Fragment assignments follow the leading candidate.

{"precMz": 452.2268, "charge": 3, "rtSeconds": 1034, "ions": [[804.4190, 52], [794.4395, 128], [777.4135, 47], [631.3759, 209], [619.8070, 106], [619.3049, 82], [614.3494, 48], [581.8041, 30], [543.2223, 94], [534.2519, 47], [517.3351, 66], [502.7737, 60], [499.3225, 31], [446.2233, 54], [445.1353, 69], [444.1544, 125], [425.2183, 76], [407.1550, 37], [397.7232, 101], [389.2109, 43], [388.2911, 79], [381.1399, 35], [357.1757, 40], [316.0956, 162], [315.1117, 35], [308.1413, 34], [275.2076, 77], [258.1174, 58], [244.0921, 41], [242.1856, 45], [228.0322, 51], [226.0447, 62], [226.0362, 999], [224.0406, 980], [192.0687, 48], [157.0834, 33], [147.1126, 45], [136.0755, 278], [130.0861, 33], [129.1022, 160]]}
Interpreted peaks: Y immonium = 136.0755, y5 = 631.3759, b3-NH3 = 316.0956, y1-H2O = 129.1022, y6 = 794.4395, b4-H2O = 444.1544, y6^2 = 397.7232, b5-H2O = 543.2223, y3 = 388.2911, y2 = 275.2076, b4-NH3 = 445.1353, y4 = 517.3351, y8-H2O^2 = 502.7737, precursor-H2O^3 = 446.2233, y5-NH3 = 614.3494, y6-NH3 = 777.4135, y1 = 147.1126, y6-NH3^2 = 389.2109, int. NEL = 357.1757, int. YNE = 407.1550, b3-H2O = 315.1117, y1-NH3 = 130.0861, y4-H2O = 499.3225
Sequence: QGM[Oxidation]EVYNELKK [99%]
Chemical formula: C58H95N15O20S
Calculated mass: 1353.6599 Da
Precursor error: -0.9 ppm
Bonds covered: 6 of 10
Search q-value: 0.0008
Protein: phosphopyruvate hydratase (SS50377_18523, V6LEX0)
Taxon: Spironucleus salmonicida
Stretches of unproven order: Q1-V5

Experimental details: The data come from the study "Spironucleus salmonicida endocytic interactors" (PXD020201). The sample derives from Spironucleus salmonicida. Conditions of this sample: extract: native anti-HA co-immunoprecipitation eluate. Digestion enzyme: trypsin. Instrument of acquisition: Orbitrap Fusion Lumos.